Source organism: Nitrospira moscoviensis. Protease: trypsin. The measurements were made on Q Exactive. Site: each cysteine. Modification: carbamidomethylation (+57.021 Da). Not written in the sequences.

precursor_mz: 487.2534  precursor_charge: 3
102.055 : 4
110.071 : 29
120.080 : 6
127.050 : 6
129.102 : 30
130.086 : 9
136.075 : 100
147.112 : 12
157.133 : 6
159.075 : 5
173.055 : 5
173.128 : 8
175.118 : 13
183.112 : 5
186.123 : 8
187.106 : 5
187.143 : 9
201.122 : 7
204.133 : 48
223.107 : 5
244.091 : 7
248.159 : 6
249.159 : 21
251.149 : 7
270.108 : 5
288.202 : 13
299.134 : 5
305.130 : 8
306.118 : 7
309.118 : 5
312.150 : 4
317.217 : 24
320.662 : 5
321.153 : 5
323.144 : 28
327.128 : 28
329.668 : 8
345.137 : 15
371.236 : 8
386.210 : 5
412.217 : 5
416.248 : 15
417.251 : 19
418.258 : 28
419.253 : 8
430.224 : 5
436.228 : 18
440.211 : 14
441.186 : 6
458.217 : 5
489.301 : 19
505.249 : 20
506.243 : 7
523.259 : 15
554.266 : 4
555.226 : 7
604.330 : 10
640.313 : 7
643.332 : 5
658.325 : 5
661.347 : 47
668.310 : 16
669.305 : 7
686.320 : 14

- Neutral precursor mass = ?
  Multiplying (m/z − 1.00728) by 3 gives a neutral mass of 1458.738 Da.

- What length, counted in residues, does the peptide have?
  14 amino acid residues.

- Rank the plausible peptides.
  ANHLSYLGDATIGK, very strong, 99%

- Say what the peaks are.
  imm(H) (110.071), y1-H2O+ (129.102), y1-NH3+ (130.086), imm(Y) (136.075), y1+ (147.112), GD internal (173.055), y2-H2O+ (186.123), y2-NH3+ (187.106), y4-NH3++ (201.122), y2+ (204.133), GDA internal (244.091), HL internal (251.149), b3-H2O+ (305.130), b3-NH3+ (306.118), y3+ (317.217), b3+ (323.144), GDAT internal (345.137), b4+ (436.228), y5+ (489.301), b5-H2O+ (505.249), b5+ (523.259), y6+ (604.330), y7-H2O+ (643.332), a6+ (658.325), y7+ (661.347), b6-H2O+ (668.310), b6+ (686.320)

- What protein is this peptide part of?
  Bifunctional protein GlmU (glmU, A0A0K2GFU2), residues 388 to 401.

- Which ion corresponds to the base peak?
  The ion imm(Y) accounts for m/z 136.075: the immonium ion of tyrosine.

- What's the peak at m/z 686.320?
  m/z 686.320, ion b6+, the first 6 residues (ANHLSY), charge 1+.